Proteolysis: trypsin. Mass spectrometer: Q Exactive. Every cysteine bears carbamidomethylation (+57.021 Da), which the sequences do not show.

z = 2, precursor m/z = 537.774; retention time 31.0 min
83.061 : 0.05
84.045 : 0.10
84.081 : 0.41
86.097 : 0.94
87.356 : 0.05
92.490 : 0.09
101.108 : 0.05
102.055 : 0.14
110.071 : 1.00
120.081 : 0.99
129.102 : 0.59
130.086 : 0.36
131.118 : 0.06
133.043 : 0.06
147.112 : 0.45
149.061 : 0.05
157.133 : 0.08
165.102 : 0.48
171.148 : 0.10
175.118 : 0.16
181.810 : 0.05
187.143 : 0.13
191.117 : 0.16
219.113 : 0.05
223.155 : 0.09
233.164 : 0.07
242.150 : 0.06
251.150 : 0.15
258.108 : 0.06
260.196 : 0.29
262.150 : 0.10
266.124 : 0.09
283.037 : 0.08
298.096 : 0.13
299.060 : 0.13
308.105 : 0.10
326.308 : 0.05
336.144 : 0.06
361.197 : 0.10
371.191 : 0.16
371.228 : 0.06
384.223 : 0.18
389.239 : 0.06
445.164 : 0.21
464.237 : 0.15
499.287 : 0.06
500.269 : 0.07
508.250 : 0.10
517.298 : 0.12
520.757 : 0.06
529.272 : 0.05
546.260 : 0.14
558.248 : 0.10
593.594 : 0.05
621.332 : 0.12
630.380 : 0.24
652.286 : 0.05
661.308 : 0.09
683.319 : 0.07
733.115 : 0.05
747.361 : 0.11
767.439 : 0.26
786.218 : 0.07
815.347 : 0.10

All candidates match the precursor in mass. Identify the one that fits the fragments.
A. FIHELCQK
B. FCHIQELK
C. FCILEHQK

Pick B, FCHIQELK.

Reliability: near certain, 99%
Interpreted peaks: 147.11: y(1); 260.20: y(2); 389.24: y(3); 517.30: y(4); 630.38: y(5); 767.44: y(6); 384.22: y(6)^2; 464.24: y(7)^2; 308.11: b(2); 445.16: b(3); 558.25: b(4); 815.35: b(6); 129.10: y(1)-H2O; 130.09: y(1)-NH3; 371.23: y(3)-H2O; 499.29: y(4)-H2O; 500.27: y(4)-NH3; 223.16: internal-HI-CO; 242.15: internal-IQ; 251.15: internal-HI; 258.11: internal-QE; 298.10: internal-CH; 371.19: internal-IQE; 508.25: internal-HIQE; 84.05: immonium E-H2O; 84.08: immonium K-NH3; 86.10: immonium L/I; 101.11: immonium K; 102.06: immonium E; 110.07: immonium H; 120.08: immonium F; 133.04: immonium C(cam)